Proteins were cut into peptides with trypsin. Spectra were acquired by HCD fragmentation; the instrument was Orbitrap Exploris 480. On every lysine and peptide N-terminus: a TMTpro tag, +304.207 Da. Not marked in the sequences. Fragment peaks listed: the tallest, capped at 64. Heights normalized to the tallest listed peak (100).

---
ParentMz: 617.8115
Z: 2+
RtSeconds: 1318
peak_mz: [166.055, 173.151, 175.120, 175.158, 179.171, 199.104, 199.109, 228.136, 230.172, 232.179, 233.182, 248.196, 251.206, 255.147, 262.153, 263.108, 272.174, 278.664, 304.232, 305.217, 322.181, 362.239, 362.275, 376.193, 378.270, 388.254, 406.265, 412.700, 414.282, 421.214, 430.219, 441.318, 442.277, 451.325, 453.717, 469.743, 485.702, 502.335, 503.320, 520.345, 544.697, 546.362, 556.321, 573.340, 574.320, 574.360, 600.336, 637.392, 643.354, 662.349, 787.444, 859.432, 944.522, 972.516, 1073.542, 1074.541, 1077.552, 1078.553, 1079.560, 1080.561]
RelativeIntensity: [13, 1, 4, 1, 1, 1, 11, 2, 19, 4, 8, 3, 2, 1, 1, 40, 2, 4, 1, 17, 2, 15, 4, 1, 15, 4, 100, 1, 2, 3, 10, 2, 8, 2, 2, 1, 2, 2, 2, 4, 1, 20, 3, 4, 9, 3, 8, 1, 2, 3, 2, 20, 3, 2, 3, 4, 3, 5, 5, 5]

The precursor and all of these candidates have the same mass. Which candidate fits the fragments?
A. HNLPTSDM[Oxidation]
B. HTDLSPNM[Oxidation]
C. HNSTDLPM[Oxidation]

C (HNSTDLPM[Oxidation]). The b and y ion matches total 3 for A, 2 for B and 9 for C.

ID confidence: secure, 99%
Peaks accounted for:
y(2)+: 263.108
b(5)+: 859.432
cleaved tag: 305.217
y(1)+: 166.055
y(2)-CH4SO+: 199.109
b(5)++: 430.219
b(1)+: 442.277
b(5)-H2O++: 421.214
b(2)+: 556.321
a(6)+: 944.522
a(1)+: 414.282
b(6)+: 972.516
b(3)+: 643.354
y(3)+: 376.193